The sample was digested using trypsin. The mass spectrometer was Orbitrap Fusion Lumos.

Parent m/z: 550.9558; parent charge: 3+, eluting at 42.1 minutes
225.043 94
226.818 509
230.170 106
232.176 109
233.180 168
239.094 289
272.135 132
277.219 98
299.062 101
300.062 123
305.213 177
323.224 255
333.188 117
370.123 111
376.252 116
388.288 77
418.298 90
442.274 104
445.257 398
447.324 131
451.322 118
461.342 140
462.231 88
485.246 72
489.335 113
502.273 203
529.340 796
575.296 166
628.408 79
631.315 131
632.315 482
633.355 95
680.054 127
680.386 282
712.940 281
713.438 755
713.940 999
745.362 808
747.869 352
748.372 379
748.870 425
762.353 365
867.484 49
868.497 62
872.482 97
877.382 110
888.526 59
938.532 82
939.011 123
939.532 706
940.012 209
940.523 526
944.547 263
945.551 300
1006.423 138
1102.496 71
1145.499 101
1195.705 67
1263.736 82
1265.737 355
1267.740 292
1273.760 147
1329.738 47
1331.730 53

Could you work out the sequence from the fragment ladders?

The precursor ion at m/z 550.9558 carries charge 3+, so its neutral mass is 1649.846 Da.

The y ladder begins at 19.018 (water plus a proton) and is read from the C-terminus:
y(n) 502.273: +483.255 = residues not identified by this step
y(n) 631.315: +129.042 = E
y(n) 762.353: +131.038 = M
y(n) 877.382: +115.029 = D
y(n) 1006.423: +129.041 = E
MH+ minus the last y ion: 644.43 = residues not identified by this step

b ladder from the N-terminus, baseline proton = 1.007:
b1 376.252: +375.245 = A with the terminal +304.21
b2 489.335: +113.083 = L/I

Between the cleavages of b 489.335 and y 1006.423, by the precursor mass: 156.10 = R

Result: (tmtpro)-ALREDME(483.255 Da), incomplete where a mass is shown. I and L are not distinguished.

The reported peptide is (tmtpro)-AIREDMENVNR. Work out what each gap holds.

NVNR accounts for the 483.255 gap (calc. 483.255).
Its calculated mass is 1649.848 Da, and the precursor gives 1649.846.

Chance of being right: 0.99
Ions assigned: 632.315 = b8++; 445.257 = b5++; 762.353 = y6+; 323.224 = b3++; 502.273 = y4+; 305.213 = intact tag; 575.296 = b7++; 461.342 = a2+; 1006.423 = y8+; 272.135 = y2-NH3+; 631.315 = y5+; 376.252 = b1+; 489.335 = b2+; 877.382 = y7+; 1145.499 = y9-NH3+; 872.482 = b5-NH3+; 628.408 = b3-NH3+; 485.246 = y4-NH3+